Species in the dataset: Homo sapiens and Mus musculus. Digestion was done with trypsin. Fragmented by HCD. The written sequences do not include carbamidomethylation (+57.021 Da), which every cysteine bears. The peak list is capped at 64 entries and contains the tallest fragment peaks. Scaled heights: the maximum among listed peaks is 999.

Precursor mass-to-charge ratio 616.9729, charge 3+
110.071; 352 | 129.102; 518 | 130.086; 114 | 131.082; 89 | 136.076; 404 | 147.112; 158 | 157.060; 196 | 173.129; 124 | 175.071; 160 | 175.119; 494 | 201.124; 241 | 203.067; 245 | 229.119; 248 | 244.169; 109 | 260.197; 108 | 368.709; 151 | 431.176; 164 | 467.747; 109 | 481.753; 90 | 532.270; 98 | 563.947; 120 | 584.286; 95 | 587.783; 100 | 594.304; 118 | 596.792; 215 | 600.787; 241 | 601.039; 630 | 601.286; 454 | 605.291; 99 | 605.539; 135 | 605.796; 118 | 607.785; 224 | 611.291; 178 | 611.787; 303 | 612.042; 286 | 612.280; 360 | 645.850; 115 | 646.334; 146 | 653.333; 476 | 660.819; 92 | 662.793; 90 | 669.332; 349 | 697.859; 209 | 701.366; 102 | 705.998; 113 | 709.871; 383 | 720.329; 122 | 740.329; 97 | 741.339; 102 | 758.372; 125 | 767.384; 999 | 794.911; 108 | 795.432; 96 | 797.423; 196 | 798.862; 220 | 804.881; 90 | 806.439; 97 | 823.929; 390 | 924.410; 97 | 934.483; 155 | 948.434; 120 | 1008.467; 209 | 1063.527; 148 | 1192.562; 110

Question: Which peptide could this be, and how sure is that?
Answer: SDIDLLEEHKHELDR [0.99]

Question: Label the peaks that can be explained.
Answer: imm H at 110.071; a(2) at 175.071; y(1) at 175.119; internal DI-CO at 201.124; b(2) at 203.067; internal DI at 229.119; b(4) at 431.176; y(7)++ at 467.747; y(4) at 532.270; y(9)-H2O++ at 587.783; y(9)++ at 596.792; precursor-NH3+++ at 611.291; y(10)++ at 653.333; y(5) at 669.332; y(11)-NH3++ at 701.366; y(11)++ at 709.871; y(12)-H2O++ at 758.372; y(12)++ at 767.384; y(6) at 797.423; y(13)++ at 823.929; y(7) at 934.483; y(8) at 1063.527; y(9) at 1192.562

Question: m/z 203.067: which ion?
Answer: m/z 203.067 is identified as b(2), representing the first 2 residues (SD), charge 1+.

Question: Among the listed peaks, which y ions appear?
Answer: y1, y4, y5, y6, y7, y8, y9, y10, y11, y12 and y13.